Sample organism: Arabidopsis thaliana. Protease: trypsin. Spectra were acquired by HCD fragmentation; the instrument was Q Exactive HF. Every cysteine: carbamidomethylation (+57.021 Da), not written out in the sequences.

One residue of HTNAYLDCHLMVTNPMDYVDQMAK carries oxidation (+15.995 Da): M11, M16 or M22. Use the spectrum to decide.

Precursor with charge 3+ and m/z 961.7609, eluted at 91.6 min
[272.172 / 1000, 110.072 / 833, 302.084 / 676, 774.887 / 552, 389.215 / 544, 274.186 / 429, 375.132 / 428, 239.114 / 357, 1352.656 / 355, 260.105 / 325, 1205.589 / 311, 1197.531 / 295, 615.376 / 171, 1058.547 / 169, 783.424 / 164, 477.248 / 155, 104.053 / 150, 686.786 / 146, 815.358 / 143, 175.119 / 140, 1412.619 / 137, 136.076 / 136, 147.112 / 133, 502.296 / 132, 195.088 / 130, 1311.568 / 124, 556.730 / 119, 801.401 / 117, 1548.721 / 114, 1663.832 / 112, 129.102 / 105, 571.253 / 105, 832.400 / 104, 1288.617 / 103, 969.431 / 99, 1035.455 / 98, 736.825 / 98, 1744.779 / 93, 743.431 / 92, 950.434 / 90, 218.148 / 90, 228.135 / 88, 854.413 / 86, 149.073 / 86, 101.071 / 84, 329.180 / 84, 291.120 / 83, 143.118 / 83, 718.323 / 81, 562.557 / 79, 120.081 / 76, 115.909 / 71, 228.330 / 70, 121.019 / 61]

M11 is the modified position, so the peptide reads HTNAYLDCHLM(+15.99)VTNPMDYVDQMAK. b11(2+) at 686.786, y10 at 1197.531 and y12 at 1412.619: consistent with M11, not with M16. Compatible with y4 at 477.248, b11(2+) at 686.786 and y10 at 1197.531: M11. Not compatible: M22.

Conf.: firm, 99%
Ion assignments: {"Imm-Q": 101.071, "Imm-M": 104.053, "Imm-H": 110.072, "y1-H2O": 129.102, "Imm-Y": 136.076, "y1": 147.112, "y2": 218.148, "b2": 239.114, "y4": 477.248, "b9(2+)": 556.730, "b11(2+)": 686.786, "b7": 815.358, "y7": 854.413, "y8": 969.431, "y10": 1197.531, "y11": 1311.568, "y12": 1412.619}
Probably co-isolated: MQDPVFM(+15.99)DEAQLIDVR [z=2] - y1 175.119, b2 260.105, y2 274.186, b3 375.132, y3 389.215, y4 502.296, b5 571.253, y5 615.376, b6 718.323, y9 1058.547